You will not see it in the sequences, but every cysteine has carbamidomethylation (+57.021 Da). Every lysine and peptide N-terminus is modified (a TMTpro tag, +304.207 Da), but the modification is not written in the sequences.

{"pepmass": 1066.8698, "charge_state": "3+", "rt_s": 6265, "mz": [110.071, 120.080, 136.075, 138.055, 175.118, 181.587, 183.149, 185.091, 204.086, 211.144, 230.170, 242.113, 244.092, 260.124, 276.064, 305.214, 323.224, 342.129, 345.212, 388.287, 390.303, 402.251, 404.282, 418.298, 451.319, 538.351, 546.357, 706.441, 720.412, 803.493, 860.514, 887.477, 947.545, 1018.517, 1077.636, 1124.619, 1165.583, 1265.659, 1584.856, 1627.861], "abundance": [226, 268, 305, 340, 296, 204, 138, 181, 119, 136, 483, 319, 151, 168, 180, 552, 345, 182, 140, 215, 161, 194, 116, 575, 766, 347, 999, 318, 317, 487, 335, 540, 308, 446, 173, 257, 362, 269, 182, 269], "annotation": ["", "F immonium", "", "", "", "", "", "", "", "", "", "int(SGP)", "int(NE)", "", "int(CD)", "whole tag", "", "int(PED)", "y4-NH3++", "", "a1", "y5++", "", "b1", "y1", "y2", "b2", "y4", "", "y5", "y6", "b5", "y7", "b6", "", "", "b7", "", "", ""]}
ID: IQPEDMFVCDINEQDISGPPASK [0.99]
PTMs: only the fixed ones | Error: +0.2 ppm | Bond coverage: 11 of 22 | Protein match: Methylthioribulose-1-phosphate dehydratase (Apip, Q9WVQ5) | Location: 67-89 | Protein's organism: Mus musculus | Measured neutral mass: 3197.588 Da

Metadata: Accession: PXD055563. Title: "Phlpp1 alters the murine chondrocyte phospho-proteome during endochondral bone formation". Sample source (organism): Mus musculus. The sample: material: chondrocytes; extract: total protein (unenriched); fraction: 09. The digestion used trypsin. The experiment used Orbitrap Fusion Lumos as its mass spectrometer.